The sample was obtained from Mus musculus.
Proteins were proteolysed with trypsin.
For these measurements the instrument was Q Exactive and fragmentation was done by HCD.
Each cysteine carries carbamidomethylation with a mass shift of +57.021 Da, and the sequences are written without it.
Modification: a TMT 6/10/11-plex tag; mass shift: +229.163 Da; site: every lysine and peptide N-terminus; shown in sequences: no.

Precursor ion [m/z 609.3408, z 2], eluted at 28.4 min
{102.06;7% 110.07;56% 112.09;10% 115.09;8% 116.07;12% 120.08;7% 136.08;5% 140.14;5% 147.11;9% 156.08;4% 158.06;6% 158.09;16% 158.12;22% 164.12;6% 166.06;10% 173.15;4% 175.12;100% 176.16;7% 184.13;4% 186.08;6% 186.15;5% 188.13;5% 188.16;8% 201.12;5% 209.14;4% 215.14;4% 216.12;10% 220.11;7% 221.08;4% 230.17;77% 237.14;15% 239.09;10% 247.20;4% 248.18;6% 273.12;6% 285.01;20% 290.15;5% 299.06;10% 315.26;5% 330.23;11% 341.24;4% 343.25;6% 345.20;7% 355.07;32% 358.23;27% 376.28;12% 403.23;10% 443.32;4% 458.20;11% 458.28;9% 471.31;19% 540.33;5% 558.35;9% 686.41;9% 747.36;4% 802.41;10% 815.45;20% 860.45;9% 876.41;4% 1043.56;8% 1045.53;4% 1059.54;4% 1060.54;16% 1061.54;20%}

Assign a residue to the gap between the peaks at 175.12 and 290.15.
Gap of 115.03 observed, consistent with residue mass 115.03 for aspartate (D).

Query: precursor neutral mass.
In daltons, 1216.667, from (m/z − 1.00728) × 2.

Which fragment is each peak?
E immonium 102.06
R-NH3 immonium 112.09
y1-NH3+ 158.09
y1+ 175.12
intact tag 230.17
y2-NH3+ 273.12
y2+ 290.15
a1+ 330.23
b1+ 358.23
y3+ 403.23
a2+ 443.32
b2+ 471.31
b3-H2O+ 540.33
b3+ 558.35
b4+ 686.41
y6+ 747.36
b5+ 815.45
y7+ 860.45
b7+ 1043.56

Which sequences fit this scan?
QLSQELDR - 99%